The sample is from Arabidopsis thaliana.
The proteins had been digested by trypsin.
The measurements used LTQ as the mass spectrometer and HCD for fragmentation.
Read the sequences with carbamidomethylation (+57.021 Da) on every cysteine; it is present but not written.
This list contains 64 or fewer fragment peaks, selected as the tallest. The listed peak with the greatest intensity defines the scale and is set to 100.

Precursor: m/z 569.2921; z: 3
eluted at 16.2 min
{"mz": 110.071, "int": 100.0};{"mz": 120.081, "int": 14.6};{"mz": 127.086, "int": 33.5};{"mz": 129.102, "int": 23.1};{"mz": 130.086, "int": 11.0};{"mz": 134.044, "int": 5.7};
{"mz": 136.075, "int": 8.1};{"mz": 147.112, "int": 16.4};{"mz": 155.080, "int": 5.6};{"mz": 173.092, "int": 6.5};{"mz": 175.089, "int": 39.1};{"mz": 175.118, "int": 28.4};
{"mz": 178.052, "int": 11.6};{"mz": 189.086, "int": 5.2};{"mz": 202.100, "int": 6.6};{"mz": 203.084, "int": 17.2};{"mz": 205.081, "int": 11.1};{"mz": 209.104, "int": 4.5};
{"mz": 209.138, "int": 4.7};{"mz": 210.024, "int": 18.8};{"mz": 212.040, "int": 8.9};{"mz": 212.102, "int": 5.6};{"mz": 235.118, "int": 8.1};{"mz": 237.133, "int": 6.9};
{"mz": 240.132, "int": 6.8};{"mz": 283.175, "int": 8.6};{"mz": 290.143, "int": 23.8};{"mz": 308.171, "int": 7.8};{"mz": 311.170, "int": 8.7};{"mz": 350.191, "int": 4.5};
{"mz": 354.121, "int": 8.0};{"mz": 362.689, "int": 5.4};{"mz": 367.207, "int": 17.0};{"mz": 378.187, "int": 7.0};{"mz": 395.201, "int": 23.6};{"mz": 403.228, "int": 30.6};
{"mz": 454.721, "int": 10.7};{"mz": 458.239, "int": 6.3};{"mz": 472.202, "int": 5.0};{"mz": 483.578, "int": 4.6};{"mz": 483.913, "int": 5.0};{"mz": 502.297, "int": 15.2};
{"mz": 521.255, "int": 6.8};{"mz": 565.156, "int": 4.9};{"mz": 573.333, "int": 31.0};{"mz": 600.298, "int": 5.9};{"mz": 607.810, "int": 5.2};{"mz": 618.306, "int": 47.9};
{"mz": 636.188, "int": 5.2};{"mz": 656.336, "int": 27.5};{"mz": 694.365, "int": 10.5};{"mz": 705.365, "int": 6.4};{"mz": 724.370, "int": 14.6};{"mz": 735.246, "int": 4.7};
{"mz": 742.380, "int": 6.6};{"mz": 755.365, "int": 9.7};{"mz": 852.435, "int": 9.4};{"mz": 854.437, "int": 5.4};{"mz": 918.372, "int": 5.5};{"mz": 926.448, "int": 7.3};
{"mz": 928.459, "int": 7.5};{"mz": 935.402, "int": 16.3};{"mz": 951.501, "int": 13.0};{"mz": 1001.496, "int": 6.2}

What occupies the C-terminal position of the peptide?
K, that is, lysine.

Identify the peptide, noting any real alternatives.
ASVHPGGVFVHPSGTEK
Assignment confidence: near certain, 99%

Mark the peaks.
{"y1": 147.112, "y5": 521.255, "y6": 618.306, "y7": 755.365, "y7++": 378.187, "y8": 854.437, "y9": 1001.496, "y12++": 607.810, "y13++": 656.336, "y14+++": 483.578, "b4": 395.201, "b8": 705.365, "b9": 852.435, "b10": 951.501, "y1-H2O": 129.102, "y1-NH3": 130.086, "y4-NH3++": 209.104, "y6-H2O": 600.298, "b3-H2O": 240.132, "a4": 367.207, "internal-PGG": 212.102, "internal-PGGV": 311.170, "internal-PGGVF": 458.239, "internal-PSGTE": 472.202, "imm H": 110.071, "imm F": 120.081, "y14+++ iso1": 483.913}